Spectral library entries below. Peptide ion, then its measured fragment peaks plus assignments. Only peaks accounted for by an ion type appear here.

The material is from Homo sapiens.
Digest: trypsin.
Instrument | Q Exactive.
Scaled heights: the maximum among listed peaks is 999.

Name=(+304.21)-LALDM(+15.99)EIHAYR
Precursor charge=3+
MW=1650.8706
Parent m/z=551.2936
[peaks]
102.055,218 <immonium E>; 110.072,999 <immonium H>; 136.076,211 <immonium Y>; 158.093,68 <y1-NH3>; 175.119,430 <y1>
273.643,268 <y4²⁺>; 338.182,119 <y2>; 390.297,99 <a1>; 409.219,329 <y3>; 418.293,620 <b1>
489.330,502 <b2>; 546.278,518 <y4>; 602.416,97 <b3>; 659.363,201 <y5>; 717.443,286 <b4>
788.408,79 <y6>; 871.443,94 <y7-CH4SO>; 986.463,100 <y8-CH4SO>
Assignment confidence: 99%

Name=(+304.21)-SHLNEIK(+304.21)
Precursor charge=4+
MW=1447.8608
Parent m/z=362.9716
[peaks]
102.055,161 <immonium E>; 110.072,975 <immonium H>; 256.148,210 <b2-H2O²⁺>; 265.154,771 <b2²⁺>; 305.209,213 <tag ion>
321.696,321 <b3²⁺>; 378.717,999 <b4²⁺>; 392.242,534 <b1>; 443.238,320 <b5²⁺>; 451.315,817 <y1>
501.306,192 <a2>; 511.289,239 <b2-H2O>; 529.300,727 <b2>; 642.384,95 <b3>
Assignment confidence: 99%

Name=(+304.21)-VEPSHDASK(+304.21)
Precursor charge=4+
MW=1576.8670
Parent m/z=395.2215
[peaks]
102.055,394 <immonium E>; 110.072,999 <immonium H>; 305.208,332 <tag ion>; 376.286,70 <a1>; 404.277,468 <b1>
431.237,123 <y5²⁺>; 451.315,315 <y1>; 533.322,76 <b2>; 538.347,154 <y2>; 609.386,144 <y3>
724.410,195 <y4>
Assignment confidence: 99%

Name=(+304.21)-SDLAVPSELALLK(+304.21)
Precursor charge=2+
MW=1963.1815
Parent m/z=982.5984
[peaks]
296.124,119 <internal-PSE-H2O>; 305.208,390 <tag ion>; 314.133,106 <internal-PSE>; 392.242,165 <b1>; 451.315,539 <y1>
498.257,110 <internal-PSELA>; 507.268,830 <b2>; 564.398,189 <y2>; 620.352,415 <b3>; 663.393,115 <a4>
673.382,101 <b4-H2O>; 691.389,999 <b4>; 762.462,127 <a5>; 790.458,704 <b5>; 1174.733,205 <y8>
Assignment confidence: 99%

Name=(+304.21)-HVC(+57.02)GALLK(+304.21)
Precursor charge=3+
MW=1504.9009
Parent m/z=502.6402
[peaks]
110.072,999 <immonium H>; 133.043,81 <immonium C(cam)>; 221.638,344 <b1²⁺>; 271.172,74 <b2²⁺>; 289.096,134 <internal-C(+57.02)GA>
305.208,341 <tag ion>; 351.187,80 <b3²⁺>; 379.698,219 <b4²⁺>; 414.273,169 <a1>; 415.215,121 <b5²⁺>
442.270,417 <b1>; 451.315,801 <y1>; 541.336,90 <b2>; 564.402,231 <y2>
Assignment confidence: 99%

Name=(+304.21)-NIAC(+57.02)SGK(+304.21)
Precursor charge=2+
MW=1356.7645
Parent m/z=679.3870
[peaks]
305.209,316 <tag ion>; 391.258,117 <a1>; 419.252,999 <b1>; 451.314,276 <y1>; 504.341,206 <a2>
508.334,103 <y2>; 532.338,393 <b2>; 595.368,146 <y3>; 603.376,252 <b3>; 670.880,47 <prec-NH3²⁺>
755.399,126 <y4>; 763.401,41 <b4>; 826.438,133 <y5>
Assignment confidence: 99%